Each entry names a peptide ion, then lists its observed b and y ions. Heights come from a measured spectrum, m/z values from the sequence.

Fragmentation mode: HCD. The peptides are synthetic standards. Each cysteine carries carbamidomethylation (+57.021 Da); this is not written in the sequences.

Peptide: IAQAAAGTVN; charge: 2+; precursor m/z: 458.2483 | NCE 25
133.061 : 1.00 y1
185.128 : 0.07 b2
232.129 : 0.17 y2
313.187 : 0.08 b3
333.177 : 0.01 y3
384.224 : 0.07 b4
390.198 : 0.09 y4
455.261 : 0.10 b5
461.235 : 0.10 y5
526.298 : 0.12 b6
532.273 : 0.03 y6
583.320 : 0.04 b7
603.310 : 0.01 y7
684.367 : 0.11 b8
731.368 : 0.01 y8
783.436 : 0.03 b9

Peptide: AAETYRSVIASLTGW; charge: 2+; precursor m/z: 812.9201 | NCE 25
143.081 : 0.06 b2
205.097 : 0.82 y1
262.119 : 0.92 y2
272.124 : 0.04 b3
363.166 : 1.00 y3
373.172 : 0.02 b4
439.722 : 0.03 b8^2
476.250 : 0.23 y4
496.264 : 0.11 b9^2
531.783 : 0.16 b10^2
536.235 : 0.01 b5
563.282 : 0.24 y5
575.299 : 0.30 b11^2
631.841 : 0.06 b12^2
634.320 : 0.25 y6
677.362 : 0.01 y12^2
682.364 : 0.45 b13^2
692.336 : 0.07 b6
710.875 : 0.08 b14^2
747.404 : 0.10 y7
779.368 : 0.02 b7
878.437 : 0.27 b8
933.504 : 0.01 y9
991.521 : 0.59 b9
1062.558 : 0.51 b10
1089.605 : 0.03 y10
1149.590 : 0.31 b11
1252.668 : 0.02 y11
1262.674 : 0.57 b12
1353.716 : 0.03 y12
1363.722 : 0.27 b13
1420.743 : 0.20 b14

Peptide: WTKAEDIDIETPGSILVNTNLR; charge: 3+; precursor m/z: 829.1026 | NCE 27
175.119 : 0.05 y1
402.246 : 0.03 y3
480.227 : 0.08 b8^2
503.294 : 0.07 y4
536.769 : 0.07 b9^2
592.343 : 1.00 y11^2
601.290 : 0.14 b10^2
616.309 : 0.05 b5
617.337 : 0.38 y5
642.867 : 0.32 y12^2
651.814 : 0.16 b11^2
716.405 : 0.52 y6
728.851 : 0.03 b13^2
731.336 : 0.05 b6
772.367 : 0.05 b14^2
844.420 : 0.13 b7
935.499 : 0.03 y17^2
942.573 : 0.13 y8
959.447 : 0.32 b8
1029.605 : 0.13 y9
1072.531 : 0.20 b9
1086.627 : 0.19 y10
1183.679 : 0.82 y11
1201.573 : 0.26 b10
1284.727 : 0.14 y12
1302.621 : 0.36 b11
1413.770 : 0.05 y13

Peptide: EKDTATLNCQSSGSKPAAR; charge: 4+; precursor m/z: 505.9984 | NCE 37
175.119 : 0.34 y1
258.145 : 0.16 b2
387.217 : 0.24 y8^2
414.246 : 1.00 y4
430.733 : 0.35 y9^2
631.799 : 0.37 y12^2
646.304 : 0.17 b6
686.394 : 0.28 y7
773.426 : 0.26 y8
860.458 : 0.41 y9
988.517 : 0.15 y10

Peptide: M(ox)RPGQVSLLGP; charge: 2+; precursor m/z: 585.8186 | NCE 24
116.071 : 0.35 y1
173.092 : 0.91 y2
286.176 : 0.15 y3
304.144 : 0.08 b2
386.692 : 0.09 b7^2
443.234 : 0.16 b8^2
499.776 : 0.27 b9^2
528.287 : 0.39 b10^2
685.345 : 0.09 b6
772.377 : 0.09 b7
885.461 : 0.48 b8
998.545 : 1.00 b9
1055.567 : 0.40 b10

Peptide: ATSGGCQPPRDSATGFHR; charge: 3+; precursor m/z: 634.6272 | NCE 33
173.092 : 0.10 b2
175.119 : 0.16 y1
572.286 : 0.06 y10^2
617.315 : 0.05 y5
620.813 : 0.67 y11^2
684.842 : 0.14 y12^2
764.857 : 0.15 y13^2
775.385 : 0.05 y7
793.368 : 0.21 y14^2
821.879 : 0.47 y15^2
865.395 : 1.00 y16^2
915.919 : 0.08 y17^2

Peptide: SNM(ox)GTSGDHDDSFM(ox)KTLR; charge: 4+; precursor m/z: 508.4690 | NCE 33
175.119 : 0.35 y1
202.082 : 0.69 b2
259.176 : 0.07 y4^2
288.203 : 0.25 y2
332.694 : 0.21 y5^2
349.118 : 0.12 b3
389.251 : 0.93 y3
406.228 : 0.07 y6^2
422.536 : 0.29 y10^3
449.744 : 0.52 y7^2
479.886 : 0.23 y12^3
507.258 : 0.16 y8^2
508.896 : 0.43 y13^3
517.346 : 1.00 y4
542.579 : 0.40 y14^3
561.586 : 0.58 y15^3
564.771 : 0.33 y9^2
610.598 : 0.15 y16^3
633.301 : 0.48 y10^2
664.381 : 0.28 y5
719.325 : 0.33 y12^2
762.841 : 0.82 y13^2
811.449 : 0.09 y6
813.365 : 0.17 y14^2
841.876 : 0.17 y15^2
898.482 : 0.09 y7
1013.508 : 0.07 y8
1128.535 : 0.11 y9

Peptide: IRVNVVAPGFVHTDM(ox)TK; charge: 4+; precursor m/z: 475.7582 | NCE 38
147.113 : 0.14 y1
242.156 : 0.03 b4^2
248.160 : 0.09 y2
270.192 : 0.07 b2
369.261 : 0.02 b3
374.668 : 0.09 y6^2
383.518 : 0.03 y10^3
395.196 : 0.10 y3
483.304 : 0.82 b4
510.223 : 0.07 y4
526.247 : 0.07 y9^2
574.774 : 0.17 y10^2
582.372 : 1.00 b5
611.271 : 0.14 y5
681.441 : 0.20 b6
748.329 : 0.18 y6
752.478 : 0.06 b7
847.398 : 0.07 y7
1051.488 : 0.06 y9

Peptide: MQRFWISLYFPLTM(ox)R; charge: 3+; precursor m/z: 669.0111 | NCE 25
175.119 : 0.16 y1
317.173 : 0.29 y5^2
390.707 : 0.23 y6^2
475.239 : 0.19 b7^2
528.781 : 0.23 y8^2
531.781 : 0.14 b8^2
613.313 : 0.19 b9^2
633.339 : 1.00 y5
749.355 : 0.08 b5
780.407 : 0.30 y6
862.439 : 0.24 b6
943.471 : 0.23 y7
1062.555 : 0.13 b8
1225.619 : 0.08 b9
1372.687 : 0.08 b10

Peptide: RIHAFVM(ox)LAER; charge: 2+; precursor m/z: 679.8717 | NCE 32
175.119 : 1.00 y1
270.192 : 0.08 b2
304.162 : 0.03 y2
313.182 : 0.07 b5^2
362.716 : 0.08 b6^2
375.199 : 0.06 y3
407.251 : 0.07 b3
436.234 : 0.30 b7^2
478.288 : 0.05 b4
488.283 : 0.08 y4
492.776 : 0.09 b8^2
528.295 : 0.05 b9^2
545.279 : 0.05 y9^2
592.816 : 0.05 b10^2
601.821 : 0.06 y10^2
625.357 : 0.08 b5
724.425 : 0.14 b6
871.461 : 0.07 b7
881.455 : 0.06 y7
952.492 : 0.05 y8
1055.582 : 0.05 b9
1089.551 : 0.03 y9
1184.625 : 0.11 b10
1202.635 : 0.08 y10

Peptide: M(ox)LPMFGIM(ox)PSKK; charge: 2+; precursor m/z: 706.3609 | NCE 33
147.113 : 0.18 y1
261.127 : 0.45 b2
275.208 : 0.06 y2
358.180 : 0.10 b3
459.293 : 0.42 y4
462.255 : 0.07 y8^2
576.301 : 0.87 y10^2
606.328 : 0.19 y5
632.843 : 0.03 y11^2
693.310 : 0.15 b6
719.412 : 0.04 y6
776.433 : 0.35 y7
923.502 : 0.52 y8
1054.542 : 0.22 y9
1151.595 : 1.00 y10